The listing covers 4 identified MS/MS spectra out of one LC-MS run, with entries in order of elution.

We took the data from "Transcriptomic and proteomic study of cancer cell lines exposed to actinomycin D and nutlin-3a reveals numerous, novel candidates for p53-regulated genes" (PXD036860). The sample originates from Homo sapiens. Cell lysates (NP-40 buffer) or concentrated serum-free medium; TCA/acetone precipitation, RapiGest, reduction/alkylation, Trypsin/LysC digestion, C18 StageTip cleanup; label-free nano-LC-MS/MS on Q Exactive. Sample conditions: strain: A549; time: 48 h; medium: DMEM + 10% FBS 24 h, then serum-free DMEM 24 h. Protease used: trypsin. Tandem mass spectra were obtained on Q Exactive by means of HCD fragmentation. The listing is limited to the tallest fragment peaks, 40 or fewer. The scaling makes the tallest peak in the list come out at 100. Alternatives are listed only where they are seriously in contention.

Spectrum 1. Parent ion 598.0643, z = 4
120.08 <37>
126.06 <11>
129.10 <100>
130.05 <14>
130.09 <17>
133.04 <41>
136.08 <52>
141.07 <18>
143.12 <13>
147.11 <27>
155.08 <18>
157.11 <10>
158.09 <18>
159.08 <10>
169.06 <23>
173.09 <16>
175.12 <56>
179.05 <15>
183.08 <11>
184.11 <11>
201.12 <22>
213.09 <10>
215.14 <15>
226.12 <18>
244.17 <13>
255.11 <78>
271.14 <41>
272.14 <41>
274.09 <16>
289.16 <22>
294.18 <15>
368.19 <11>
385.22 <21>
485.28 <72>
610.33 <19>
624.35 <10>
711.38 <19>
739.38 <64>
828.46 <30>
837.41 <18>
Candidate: DRLPQEPGREQVVEDRPVGGR (0.90)
Monoisotopic mass: 2388.2258 Da | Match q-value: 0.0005
Fragment assignments: {"y1-H2O": 157.11, "y1-NH3": 158.09, "y1": 175.12, "b3-H2O^2": 184.11, "b2-NH3": 255.11, "b2": 272.14, "y3": 289.16, "b3-NH3": 368.19, "b3": 385.22, "y5": 485.28, "b5": 610.33, "y6-NH3": 624.35, "a6": 711.38, "b6": 739.38}

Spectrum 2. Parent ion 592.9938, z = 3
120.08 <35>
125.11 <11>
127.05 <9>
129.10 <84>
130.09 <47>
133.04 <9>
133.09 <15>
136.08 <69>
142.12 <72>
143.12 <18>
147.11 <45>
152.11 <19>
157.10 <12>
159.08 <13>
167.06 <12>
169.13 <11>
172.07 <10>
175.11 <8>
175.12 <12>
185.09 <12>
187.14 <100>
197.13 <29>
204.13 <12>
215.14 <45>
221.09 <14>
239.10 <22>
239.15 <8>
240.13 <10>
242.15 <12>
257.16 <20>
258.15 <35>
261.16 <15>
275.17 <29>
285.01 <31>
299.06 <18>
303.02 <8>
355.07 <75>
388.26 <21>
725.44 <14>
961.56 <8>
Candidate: ITTGSENLHVSHILQK (0.90)
Monoisotopic mass: 1775.9530 Da | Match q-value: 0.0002
Fragment assignments: {"y1-H2O": 129.10, "y1-NH3": 130.09, "y1": 147.11, "a2": 187.14, "b2-H2O": 197.13, "b2": 215.14, "y2-H2O": 257.16, "y2-NH3": 258.15, "y2": 275.17, "y3": 388.26, "y6": 725.44, "y8": 961.56}

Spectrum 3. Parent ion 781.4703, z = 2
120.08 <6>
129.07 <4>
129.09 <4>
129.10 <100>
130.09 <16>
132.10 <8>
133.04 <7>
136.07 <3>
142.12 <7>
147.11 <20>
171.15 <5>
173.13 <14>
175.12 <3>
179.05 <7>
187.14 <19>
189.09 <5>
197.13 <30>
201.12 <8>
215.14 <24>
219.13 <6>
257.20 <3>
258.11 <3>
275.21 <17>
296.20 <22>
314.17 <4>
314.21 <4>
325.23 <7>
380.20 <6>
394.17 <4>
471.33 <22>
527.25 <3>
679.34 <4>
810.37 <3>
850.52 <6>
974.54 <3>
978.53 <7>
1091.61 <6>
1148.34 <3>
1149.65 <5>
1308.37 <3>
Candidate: ITVVDALHEIPVKK (0.99)
Monoisotopic mass: 1560.9239 Da | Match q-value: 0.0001
Fragment assignments: {"y1-H2O": 129.10, "y1-NH3": 130.09, "y1": 147.11, "internal-TV-CO": 173.13, "a2": 187.14, "b2-H2O": 197.13, "internal-TV": 201.12, "b2": 215.14, "y2-H2O": 257.20, "y2": 275.21, "b3-H2O": 296.20, "internal-VVD": 314.17, "b3": 314.21, "internal-PVK": 325.23, "internal-LHE": 380.20, "y4": 471.33, "y7": 850.52, "b9": 978.53, "b10": 1091.61}

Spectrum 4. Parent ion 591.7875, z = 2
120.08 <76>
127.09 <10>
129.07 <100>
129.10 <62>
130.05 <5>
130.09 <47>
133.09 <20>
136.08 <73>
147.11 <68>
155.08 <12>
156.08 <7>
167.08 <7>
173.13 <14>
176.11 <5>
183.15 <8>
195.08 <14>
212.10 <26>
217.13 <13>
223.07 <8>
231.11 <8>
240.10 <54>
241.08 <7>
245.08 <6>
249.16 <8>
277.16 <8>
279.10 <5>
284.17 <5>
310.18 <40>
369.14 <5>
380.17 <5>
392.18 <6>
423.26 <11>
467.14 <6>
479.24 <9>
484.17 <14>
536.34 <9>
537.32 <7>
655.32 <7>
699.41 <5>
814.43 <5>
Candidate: [-17.0265]-QQEDYLLYK (0.99)
Monoisotopic mass: 1181.5605 Da | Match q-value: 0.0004
Fragment assignments: {"y1-H2O": 129.10, "y1-NH3": 130.09, "Imm-Y": 136.08, "y1": 147.11, "a2": 212.10, "b2-NH3": 223.07, "b2": 240.10, "internal-ED": 245.08, "internal-YL-CO": 249.16, "internal-YL": 277.16, "internal-DY": 279.10, "y2": 310.18, "b3": 369.14, "internal-DYL": 392.18, "y3": 423.26, "b4-NH3": 467.14, "b4": 484.17, "y4": 536.34, "y5": 699.41, "y6": 814.43}